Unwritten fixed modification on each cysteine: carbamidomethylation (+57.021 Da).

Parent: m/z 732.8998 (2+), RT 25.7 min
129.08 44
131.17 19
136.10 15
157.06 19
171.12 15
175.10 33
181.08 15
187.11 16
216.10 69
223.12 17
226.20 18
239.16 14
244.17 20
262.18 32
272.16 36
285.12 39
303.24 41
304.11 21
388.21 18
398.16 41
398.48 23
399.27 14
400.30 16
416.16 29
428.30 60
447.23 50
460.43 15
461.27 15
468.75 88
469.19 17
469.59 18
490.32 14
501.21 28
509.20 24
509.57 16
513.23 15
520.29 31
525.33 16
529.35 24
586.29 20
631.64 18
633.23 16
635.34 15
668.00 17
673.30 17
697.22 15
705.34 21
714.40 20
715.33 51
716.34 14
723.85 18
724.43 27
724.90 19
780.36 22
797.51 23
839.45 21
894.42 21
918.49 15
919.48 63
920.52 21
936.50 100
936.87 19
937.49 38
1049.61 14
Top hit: SQSLLPPAQDRPR
Confidence: very high, 99%
Modified residues: none; Molecular formula: C62H105N21O20; Theoretical neutral mass: 1463.7845 Da; Precursor error: +0.4 ppm; Share of listed intensity explained: 48%; Bonds covered: 8 of 12; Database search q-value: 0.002; Species: Mus musculus; Termini: one end was not made by the enzyme
Fragment matches: {"y1-H2O": 157.06, "y1": 175.10, "b2": 216.10, "y2": 272.16, "b3-H2O": 285.12, "b3": 303.24, "a4": 388.21, "b4-H2O": 398.16, "b4": 416.16, "y3": 428.30, "y8^2": 468.75, "a5": 501.21, "y4-H2O or y9^2": 525.33, "b5": 529.35, "b7-H2O": 705.34, "p-H2O^2": 723.85, "y7": 839.45, "y8-H2O": 918.49, "y8-NH3": 919.48, "y8-NH3 13C": 920.52, "y8": 936.50, "y9": 1049.61}

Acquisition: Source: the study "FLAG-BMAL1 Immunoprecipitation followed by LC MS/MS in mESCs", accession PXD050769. Source species: Mus musculus. Recorded for this sample: strain: embryonic stem cells; material: nuclear extract; genotype: FLAG-BMAL1 expressing; treatment: anti-FLAG immunoprecipitation; extract: anti-FLAG pull-down, on-bead tryptic digest. Digestion of the proteins employed trypsin. The spectra come from LTQ Orbitrap, and fragmentation was by HCD. Expect fragment mass errors of up to 0.5 m/z.